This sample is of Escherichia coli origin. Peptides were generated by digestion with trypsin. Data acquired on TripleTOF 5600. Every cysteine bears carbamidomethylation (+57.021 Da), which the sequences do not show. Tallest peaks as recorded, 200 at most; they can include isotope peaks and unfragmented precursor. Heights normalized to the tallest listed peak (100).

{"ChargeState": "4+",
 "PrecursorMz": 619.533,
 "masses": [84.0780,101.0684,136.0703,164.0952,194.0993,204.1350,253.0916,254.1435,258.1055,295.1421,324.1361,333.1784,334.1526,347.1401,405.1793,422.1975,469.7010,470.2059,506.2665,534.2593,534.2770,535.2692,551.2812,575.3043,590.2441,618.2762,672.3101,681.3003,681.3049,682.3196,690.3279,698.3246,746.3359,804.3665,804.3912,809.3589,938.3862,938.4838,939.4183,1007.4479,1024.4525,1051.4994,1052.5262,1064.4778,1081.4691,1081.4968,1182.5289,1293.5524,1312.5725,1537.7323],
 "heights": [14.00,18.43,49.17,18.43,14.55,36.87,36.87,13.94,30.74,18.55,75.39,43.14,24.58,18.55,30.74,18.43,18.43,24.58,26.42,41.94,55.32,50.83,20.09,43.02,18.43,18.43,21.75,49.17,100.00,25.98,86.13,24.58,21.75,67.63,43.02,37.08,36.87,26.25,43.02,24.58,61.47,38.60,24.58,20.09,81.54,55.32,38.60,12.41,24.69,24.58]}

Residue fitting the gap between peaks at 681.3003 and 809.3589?
Here the gap is 128.0586, a match for glutamine (Q) with its residue mass of 128.0586.

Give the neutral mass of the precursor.
Evaluating 4 × (m/z − 1.00728) gives 2474.103 Da.

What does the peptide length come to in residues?
Residues: 22.

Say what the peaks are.
y2+ (204.1350), y3+ (333.1784), y5+ (575.3043), y6+ (690.3279), y7+ (804.3665), y9+ (1024.4525), y10+ (1081.4691), y11+ (1182.5289), y14+ (1537.7323), b2+ (253.0916), b3+ (324.1361), b5+ (534.2593), b6+ (681.3003), b7+ (809.3589), b7++ (405.1793), b8+ (938.3862), b8++ (469.7010), b9+ (1051.4994), y6-H2O+ (672.3101), y9-NH3+ (1007.4479), y12-NH3+ (1293.5524), b14-NH3++ (746.3359), a5+ (506.2665), int(QE) (258.1055)

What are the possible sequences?
DHAPLM[+15.9949]QEINQTGGYNDEIEGK, probability 0.98

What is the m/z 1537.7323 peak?
The annotation at m/z 1537.7323 is y14+, which stands for the last 14 residues (INQTGGYNDEIEGK), charge 1+.

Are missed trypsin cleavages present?
Missed sites: 0.

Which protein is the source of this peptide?
ATP synthase subunit alpha (atpA, P0ABB2), residues 478 to 499.

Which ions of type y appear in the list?
y2, y3, y5, y6, y7, y9, y10, y11 and y14.